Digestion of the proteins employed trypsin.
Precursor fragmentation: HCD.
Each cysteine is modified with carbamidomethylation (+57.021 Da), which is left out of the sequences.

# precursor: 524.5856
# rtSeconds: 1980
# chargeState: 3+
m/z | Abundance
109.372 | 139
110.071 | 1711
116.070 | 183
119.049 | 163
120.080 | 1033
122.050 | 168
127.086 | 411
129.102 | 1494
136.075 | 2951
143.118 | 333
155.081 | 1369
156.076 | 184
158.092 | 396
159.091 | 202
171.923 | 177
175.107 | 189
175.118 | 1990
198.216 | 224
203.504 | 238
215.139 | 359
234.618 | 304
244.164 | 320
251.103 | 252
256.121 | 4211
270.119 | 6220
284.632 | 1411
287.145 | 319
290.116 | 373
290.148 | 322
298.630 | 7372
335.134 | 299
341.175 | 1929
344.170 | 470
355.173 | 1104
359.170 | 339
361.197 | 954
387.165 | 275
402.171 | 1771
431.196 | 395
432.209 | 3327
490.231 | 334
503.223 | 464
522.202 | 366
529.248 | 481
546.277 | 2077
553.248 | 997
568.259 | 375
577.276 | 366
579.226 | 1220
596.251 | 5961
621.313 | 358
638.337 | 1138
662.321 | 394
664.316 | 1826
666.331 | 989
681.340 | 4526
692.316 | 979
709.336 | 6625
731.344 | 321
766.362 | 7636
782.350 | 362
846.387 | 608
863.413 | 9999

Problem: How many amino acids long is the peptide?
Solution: The peptide has 13 residues.

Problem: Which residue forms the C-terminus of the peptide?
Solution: The residue is arginine (R).

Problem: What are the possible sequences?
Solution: [Carbamyl]-SRDHGLPGYNAWR - 0.99

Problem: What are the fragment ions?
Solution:
- 175.118: y1
- 361.197: y2
- 546.277: y4
- 766.362: y6
- 287.145: b2
- 402.171: b3
- 270.119: b4 2+
- 596.251: b5
- 298.630: b5 2+
- 709.336: b6
- 355.173: b6 2+
- 863.413: b8
- 432.209: b8 2+
- 158.092: y1-NH3
- 344.170: y2-NH3
- 529.248: y4-NH3
- 577.276: y10-NH3 2+
- 522.202: b4-NH3
- 579.226: b5-NH3
- 290.116: b5-NH3 2+
- 692.316: b6-NH3
- 846.387: b8-NH3
- 568.259: a5
- 681.340: a6
- 127.086: int PG-CO
- 155.081: int PG
- 335.134: int GYN
- 503.223: int PGYNA
- 110.071: imm H
- 136.075: imm Y
- 159.091: imm W

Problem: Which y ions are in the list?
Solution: y1, y2, y4 and y6.

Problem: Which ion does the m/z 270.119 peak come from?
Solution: The m/z 270.119 peak is b4 2+, meaning the first 4 residues (SRDH), charge 2+.

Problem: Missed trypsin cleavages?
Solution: Missed cleavage count: 1; located after R2.

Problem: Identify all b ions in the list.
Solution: b2, b3, b4, b5, b6 and b8.